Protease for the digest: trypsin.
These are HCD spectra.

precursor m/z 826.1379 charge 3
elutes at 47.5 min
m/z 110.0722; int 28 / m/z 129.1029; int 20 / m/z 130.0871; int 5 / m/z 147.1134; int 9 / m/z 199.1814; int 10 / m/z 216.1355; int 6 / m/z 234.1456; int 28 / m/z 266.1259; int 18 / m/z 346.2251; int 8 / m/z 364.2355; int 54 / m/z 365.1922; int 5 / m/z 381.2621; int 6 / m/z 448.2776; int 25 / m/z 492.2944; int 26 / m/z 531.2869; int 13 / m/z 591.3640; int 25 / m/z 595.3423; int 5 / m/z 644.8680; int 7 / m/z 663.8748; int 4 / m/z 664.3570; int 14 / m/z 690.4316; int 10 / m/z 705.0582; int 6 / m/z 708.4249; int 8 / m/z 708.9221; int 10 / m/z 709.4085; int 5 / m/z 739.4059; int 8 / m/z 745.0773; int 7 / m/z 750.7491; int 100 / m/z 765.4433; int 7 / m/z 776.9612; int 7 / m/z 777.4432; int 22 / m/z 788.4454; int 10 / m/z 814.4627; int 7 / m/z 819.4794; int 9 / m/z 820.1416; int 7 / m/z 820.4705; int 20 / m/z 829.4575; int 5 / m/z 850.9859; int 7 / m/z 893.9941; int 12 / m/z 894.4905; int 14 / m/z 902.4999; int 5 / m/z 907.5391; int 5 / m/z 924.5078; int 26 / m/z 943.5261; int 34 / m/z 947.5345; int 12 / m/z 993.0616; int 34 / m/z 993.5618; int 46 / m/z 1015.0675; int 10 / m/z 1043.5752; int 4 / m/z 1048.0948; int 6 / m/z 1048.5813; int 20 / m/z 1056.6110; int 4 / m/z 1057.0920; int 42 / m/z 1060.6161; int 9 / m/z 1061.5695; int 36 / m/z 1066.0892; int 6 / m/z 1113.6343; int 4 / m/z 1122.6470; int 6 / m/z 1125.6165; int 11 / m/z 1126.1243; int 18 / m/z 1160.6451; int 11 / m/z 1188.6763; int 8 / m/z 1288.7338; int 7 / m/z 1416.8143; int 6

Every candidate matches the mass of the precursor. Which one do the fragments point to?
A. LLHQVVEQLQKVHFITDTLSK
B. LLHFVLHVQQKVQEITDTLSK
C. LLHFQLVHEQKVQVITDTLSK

A, namely LLHQVVEQLQKVHFITDTLSK.

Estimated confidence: 99%
Annotated peaks: 110.0722 immonium H, 129.1029 y1-H2O, 130.0871 y1-NH3, 147.1134 y1, 199.1814 a2, 216.1355 y2-H2O, 234.1456 y2, 266.1259 internal-HQ, 346.2251 b3-H2O, 364.2355 b3, 365.1922 internal-HQV, 448.2776 y4, 492.2944 b4, 531.2869 y9++, 591.3640 b5, 644.8680 y11++, 664.3570 y6, 690.4316 b6, 705.0582 y18+++, 708.4249 b12++, 708.9221 b12++ 13C, 750.7491 y19+++, 765.4433 y13++, 776.9612 b13++, 777.4432 y7, 788.4454 y20+++, 819.4794 b7, 820.1416 precursor-H2O+++, 820.4705 precursor-NH3+++, 893.9941 y15++, 894.4905 y15++ 13C, 924.5078 y8, 943.5261 y16++, 947.5345 b8, 993.0616 y17++, 993.5618 y17++ 13C, 1015.0675 b17++, 1048.0948 y18-H2O++, 1048.5813 y18-NH3++, 1057.0920 y18++, 1060.6161 b9, 1061.5695 y9, 1125.6165 y19++, 1126.1243 y19++ 13C, 1160.6451 y10, 1188.6763 b10, 1288.7338 y11